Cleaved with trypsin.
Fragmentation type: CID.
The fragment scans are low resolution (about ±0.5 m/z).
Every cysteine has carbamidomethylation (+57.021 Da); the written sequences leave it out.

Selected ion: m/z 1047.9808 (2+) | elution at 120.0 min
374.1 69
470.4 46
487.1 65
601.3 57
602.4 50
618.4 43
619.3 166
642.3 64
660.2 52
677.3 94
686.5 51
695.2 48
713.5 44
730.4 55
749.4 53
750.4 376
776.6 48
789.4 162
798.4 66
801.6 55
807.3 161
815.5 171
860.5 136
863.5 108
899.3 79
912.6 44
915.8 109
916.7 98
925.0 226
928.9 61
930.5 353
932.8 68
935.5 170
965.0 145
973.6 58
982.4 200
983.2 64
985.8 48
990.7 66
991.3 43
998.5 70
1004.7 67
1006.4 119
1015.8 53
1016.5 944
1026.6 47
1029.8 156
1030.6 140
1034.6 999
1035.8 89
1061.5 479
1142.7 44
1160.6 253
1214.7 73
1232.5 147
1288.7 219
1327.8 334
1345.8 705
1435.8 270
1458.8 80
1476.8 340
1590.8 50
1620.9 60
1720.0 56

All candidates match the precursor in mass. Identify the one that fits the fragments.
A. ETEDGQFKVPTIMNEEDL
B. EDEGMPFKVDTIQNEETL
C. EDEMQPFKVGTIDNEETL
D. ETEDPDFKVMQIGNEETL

Candidate A, ETEDGQFKVPTIMNEEDL. In terms of matched b and y ions, the counts are 22 for A, 3 for B, 6 for C and 6 for D.

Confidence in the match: 99%
Assignments: 601.3: y5-H2O+, 619.3: y5+, 642.3: b6-H2O+, 660.2: b6+, 750.4: y6+, 789.4: b7-H2O+, 807.3: b7+, 860.5: b15++, 863.5: y7+, 925.0: b16++, 935.5: b8+, 982.4: b17++, 1016.5: b9-H2O+, 1034.6: b9+, 1061.5: y9+, 1142.7: y10-H2O+, 1160.6: y10+, 1214.7: b11-H2O+, 1232.5: b11+, 1288.7: y11+, 1327.8: b12-H2O+, 1345.8: b12+, 1435.8: y12+, 1458.8: b13-H2O+, 1476.8: b13+, 1590.8: b14+, 1620.9: y14+, 1720.0: b15+